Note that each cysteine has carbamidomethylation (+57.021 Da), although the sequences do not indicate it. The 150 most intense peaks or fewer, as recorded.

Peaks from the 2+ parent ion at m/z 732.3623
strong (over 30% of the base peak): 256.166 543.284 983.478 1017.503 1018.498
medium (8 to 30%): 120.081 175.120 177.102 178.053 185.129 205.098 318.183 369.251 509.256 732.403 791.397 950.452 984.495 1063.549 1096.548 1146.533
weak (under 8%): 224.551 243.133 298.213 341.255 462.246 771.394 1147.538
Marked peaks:
120.08 F immonium
175.12 y1
177.10 a2
205.10 b2
243.13 IE internal
318.18 b3
462.25 y3
509.26 y8 2+
791.40 y6
1017.50 y8
1018.50 y8 M+1
1146.53 y9
1147.54 y9 M+1
Candidates, best first:
- GFIEPETLDTWR 99%
Chemical formula: C67H98N16O21
Theoretical neutral mass: 1462.7092 Da
Backbone bonds with an ion: 6 of 11
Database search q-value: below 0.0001
From protein: Transketolase (RAM_03325, A0A9R0NRC3)
Taxon: Amycolatopsis mediterranei
Observed mass: 1462.710 Da
Stretches of unproven order: G1-F2, P5-E6, T7-D9, T10-W11

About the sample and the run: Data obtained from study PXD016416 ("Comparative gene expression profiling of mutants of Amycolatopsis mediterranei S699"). Organism of origin: Amycolatopsis mediterranei S699. Recorded for this sample: material: cells. Digestion protease: trypsin. The experiment used Q Exactive as its mass spectrometer.